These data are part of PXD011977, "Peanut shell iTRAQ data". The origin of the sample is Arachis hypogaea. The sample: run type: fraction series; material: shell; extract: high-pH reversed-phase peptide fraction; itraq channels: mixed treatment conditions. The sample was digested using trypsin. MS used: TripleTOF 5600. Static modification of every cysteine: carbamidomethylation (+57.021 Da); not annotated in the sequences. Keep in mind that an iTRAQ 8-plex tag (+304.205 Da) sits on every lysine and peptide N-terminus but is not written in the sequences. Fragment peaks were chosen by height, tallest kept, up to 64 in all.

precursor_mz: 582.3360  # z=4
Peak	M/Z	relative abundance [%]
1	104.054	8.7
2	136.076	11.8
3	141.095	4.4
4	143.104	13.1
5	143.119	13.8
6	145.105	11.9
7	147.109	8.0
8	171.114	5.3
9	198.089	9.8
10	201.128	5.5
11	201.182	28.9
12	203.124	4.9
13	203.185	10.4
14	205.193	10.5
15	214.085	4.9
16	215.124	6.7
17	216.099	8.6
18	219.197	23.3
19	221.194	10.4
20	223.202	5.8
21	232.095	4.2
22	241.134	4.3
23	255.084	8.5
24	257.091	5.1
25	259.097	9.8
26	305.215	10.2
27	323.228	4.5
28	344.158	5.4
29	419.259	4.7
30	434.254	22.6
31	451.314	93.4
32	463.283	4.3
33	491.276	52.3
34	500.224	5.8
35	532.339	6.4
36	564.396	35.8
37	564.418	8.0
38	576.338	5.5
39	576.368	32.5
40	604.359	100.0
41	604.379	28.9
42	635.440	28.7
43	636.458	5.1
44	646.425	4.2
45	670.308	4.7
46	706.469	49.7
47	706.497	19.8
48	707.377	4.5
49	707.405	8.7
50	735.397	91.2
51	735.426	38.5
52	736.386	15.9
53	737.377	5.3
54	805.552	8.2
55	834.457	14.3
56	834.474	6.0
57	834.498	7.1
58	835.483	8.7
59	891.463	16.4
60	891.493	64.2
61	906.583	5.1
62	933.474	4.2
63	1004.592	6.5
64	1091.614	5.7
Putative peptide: EGLMVGISSGANTVAALK
Conf.: 0.99
Could also be: nothing close
Modified residues: only the fixed ones | Molecular formula: C87[13C]14H176N26[15N]2O31S | Calculated mass: 2325.3187 Da | Mass error: -1.7 ppm | Share of listed intensity explained: 62% | Backbone bonds with an ion: 14 of 17 | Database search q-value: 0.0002 | Measured neutral mass: 2325.315 Da | Stretches of unproven order: S9-N12
Annotated peaks:
- 604.359: b_3
- 451.314: y_1
- 735.397: b_4
- 891.493: b_6
- 491.276: b_2
- 706.469: y_4
- 564.396: y_2
- 576.368: a_3
- 635.440: y_3
- 434.254: b_1
- 143.119: int GL-CO
- 198.089: int NT-H2O
- 104.054: M immonium
- 707.405: a_4
- 216.099: int NT
- 805.552: y_5
- 1004.592: b_7
- 834.474: b_5
- 1091.614: b_8
- 344.158: int GANT
- 171.114: int GL
- 906.583: y_6
- 463.283: a_2